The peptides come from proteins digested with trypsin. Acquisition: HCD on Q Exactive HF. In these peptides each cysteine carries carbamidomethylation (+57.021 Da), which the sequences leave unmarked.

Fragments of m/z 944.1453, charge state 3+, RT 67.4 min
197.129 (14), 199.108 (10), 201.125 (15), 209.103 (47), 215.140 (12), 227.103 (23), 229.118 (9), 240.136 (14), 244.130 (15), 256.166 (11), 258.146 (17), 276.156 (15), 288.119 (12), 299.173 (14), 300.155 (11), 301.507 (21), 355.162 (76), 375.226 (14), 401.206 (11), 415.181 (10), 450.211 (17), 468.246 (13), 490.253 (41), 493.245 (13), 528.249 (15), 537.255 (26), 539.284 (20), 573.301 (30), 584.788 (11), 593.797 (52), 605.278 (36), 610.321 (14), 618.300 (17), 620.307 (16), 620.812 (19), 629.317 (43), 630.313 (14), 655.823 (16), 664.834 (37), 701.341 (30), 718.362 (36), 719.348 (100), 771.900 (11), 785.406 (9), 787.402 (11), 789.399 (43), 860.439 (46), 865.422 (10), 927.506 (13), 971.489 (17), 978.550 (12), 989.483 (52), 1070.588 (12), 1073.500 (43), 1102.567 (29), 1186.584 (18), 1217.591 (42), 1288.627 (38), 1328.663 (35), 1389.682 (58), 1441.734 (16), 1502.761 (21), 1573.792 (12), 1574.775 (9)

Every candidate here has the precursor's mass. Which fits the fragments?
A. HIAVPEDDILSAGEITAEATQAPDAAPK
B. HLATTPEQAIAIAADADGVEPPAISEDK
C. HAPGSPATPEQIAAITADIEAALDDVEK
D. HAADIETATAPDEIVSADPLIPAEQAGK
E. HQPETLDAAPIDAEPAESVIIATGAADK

Which one? C, HAPGSPATPEQIAAITADIEAALDDVEK.

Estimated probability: 99%
Peak identities:
m/z 197.129: IT-18 internal
m/z 199.108: TP internal
m/z 201.125: DI-28 internal
m/z 209.103: b2
m/z 215.140: IT internal
m/z 227.103: PE internal
m/z 229.118: DI internal
m/z 256.166: IAA internal
m/z 258.146: y2-18
m/z 276.156: y2
m/z 288.119: TAD internal
m/z 300.155: ADI internal
m/z 355.162: PEQ internal
m/z 375.226: y3
m/z 401.206: ITAD internal
m/z 415.181: ALDD internal
m/z 450.211: b5
m/z 468.246: PEQI internal
m/z 490.253: y4
m/z 528.249: b11-18^2+
m/z 537.255: b11^2+
m/z 539.284: PEQIA internal
m/z 584.788: b12-18^2+
m/z 593.797: b12^2+
m/z 605.278: y5
m/z 610.321: PEQIAA internal
m/z 618.300: b7
m/z 620.307: b13-18^2+
m/z 620.812: b13-18^2+ M+1
m/z 629.317: b13^2+
m/z 655.823: b14-18^2+
m/z 664.834: b14^2+
m/z 701.341: b8-18
m/z 718.362: y6
m/z 719.348: b8
m/z 771.900: b16^2+
m/z 787.402: y15^2+
m/z 789.399: y7
m/z 860.439: y8
m/z 989.483: y9
m/z 1073.500: b11
m/z 1102.567: y10
m/z 1186.584: b12
m/z 1217.591: y11
m/z 1288.627: y12
m/z 1328.663: b14
m/z 1389.682: y13
m/z 1441.734: b15
m/z 1502.761: y14
m/z 1573.792: y15